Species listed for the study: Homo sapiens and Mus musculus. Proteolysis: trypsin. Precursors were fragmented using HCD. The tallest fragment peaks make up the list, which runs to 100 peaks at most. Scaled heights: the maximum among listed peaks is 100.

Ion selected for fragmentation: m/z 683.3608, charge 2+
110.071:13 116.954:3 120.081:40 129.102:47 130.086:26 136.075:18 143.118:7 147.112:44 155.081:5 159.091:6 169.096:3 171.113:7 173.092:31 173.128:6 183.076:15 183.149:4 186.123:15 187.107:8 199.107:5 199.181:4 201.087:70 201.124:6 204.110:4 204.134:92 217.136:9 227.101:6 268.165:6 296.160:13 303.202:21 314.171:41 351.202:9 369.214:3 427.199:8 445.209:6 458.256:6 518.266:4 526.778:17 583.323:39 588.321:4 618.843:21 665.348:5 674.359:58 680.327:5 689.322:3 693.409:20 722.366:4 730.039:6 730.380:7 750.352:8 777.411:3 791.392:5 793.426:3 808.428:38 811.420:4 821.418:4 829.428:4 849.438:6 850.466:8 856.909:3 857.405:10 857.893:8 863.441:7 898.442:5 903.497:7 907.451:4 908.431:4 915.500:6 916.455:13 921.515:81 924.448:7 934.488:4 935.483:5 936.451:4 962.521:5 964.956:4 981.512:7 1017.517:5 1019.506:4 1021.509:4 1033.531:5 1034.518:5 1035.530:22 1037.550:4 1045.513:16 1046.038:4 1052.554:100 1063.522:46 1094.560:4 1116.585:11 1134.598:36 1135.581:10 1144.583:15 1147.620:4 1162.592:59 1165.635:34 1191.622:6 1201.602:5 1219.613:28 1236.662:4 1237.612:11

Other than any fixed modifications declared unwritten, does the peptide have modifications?
No.

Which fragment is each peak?
y1 147.112 | y2 204.134 | y3 303.202 | y6 693.409 | y7 808.428 | y8 921.515 | y9 1052.554 | y9^2 526.778 | y10 1165.635 | y10^2 583.323 | y11^2 618.843 | b2 201.087 | b3 314.171 | b4 445.209 | b7 829.428 | b8 916.455 | b9 1063.522 | b10 1162.592 | b11 1219.613 | y1-H2O 129.102 | y1-NH3 130.086 | y2-H2O 186.123 | y2-NH3 187.107 | y8-H2O 903.497 | y9-NH3 1035.530 | y9-NH3^2 518.266 | y10-H2O 1147.620 | b2-H2O 183.076 | b3-H2O 296.160 | b4-H2O 427.199 | b7-H2O 811.420 | b8-H2O 898.442 | b9-H2O 1045.513 | b10-H2O 1144.583 | b11-H2O 1201.602 | a2 173.092 | a10 1134.598 | a11 1191.622 | prec-H2O^2 674.359 | immonium F 120.081

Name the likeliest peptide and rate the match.
EALMLDRSFVGK, very strong

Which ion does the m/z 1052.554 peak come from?
The ion y9 gives the peak at m/z 1052.554; it corresponds to the last 9 residues (MLDRSFVGK), charge 1+.

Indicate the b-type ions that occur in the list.
b2, b3, b4, b7, b8, b9, b10 and b11.

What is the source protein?
Phosphoglucomutase-1 (Pgm1, Q9D0F9, Mus musculus), residues 446 to 457.

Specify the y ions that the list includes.
y1, y2, y3, y6, y7, y8, y9, y10 and y11.